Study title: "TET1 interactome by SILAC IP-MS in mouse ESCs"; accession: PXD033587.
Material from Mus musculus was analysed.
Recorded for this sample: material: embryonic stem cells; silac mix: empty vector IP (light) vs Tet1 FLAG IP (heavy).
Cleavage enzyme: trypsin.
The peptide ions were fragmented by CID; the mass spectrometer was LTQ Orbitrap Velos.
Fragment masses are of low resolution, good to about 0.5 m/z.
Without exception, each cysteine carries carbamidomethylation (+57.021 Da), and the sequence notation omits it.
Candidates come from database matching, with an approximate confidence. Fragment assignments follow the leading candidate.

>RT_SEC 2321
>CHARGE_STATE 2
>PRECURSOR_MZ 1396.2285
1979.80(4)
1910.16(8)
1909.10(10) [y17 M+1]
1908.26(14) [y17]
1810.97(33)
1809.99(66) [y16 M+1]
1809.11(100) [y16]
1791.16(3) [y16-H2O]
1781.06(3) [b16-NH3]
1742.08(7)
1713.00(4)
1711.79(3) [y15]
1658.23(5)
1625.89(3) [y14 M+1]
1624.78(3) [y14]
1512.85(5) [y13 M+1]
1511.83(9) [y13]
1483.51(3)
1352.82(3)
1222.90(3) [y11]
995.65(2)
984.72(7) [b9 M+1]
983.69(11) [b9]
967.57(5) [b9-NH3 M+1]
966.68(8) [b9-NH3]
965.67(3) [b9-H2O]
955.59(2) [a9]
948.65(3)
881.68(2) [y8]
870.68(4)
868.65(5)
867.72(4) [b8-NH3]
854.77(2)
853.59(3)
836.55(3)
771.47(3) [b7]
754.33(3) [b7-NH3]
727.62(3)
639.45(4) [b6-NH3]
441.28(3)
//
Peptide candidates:
1) NLSDLIDLVPSLCEDLLSSVDQPLK[Label:13C(6)15N(2)] (0.90)
Mods: a heavy SILAC label on K25; Theoretical neutral mass: 2790.4452 Da; Explained intensity: 74%; Bond coverage: 8 of 24; Neutral mass: 2790.442 Da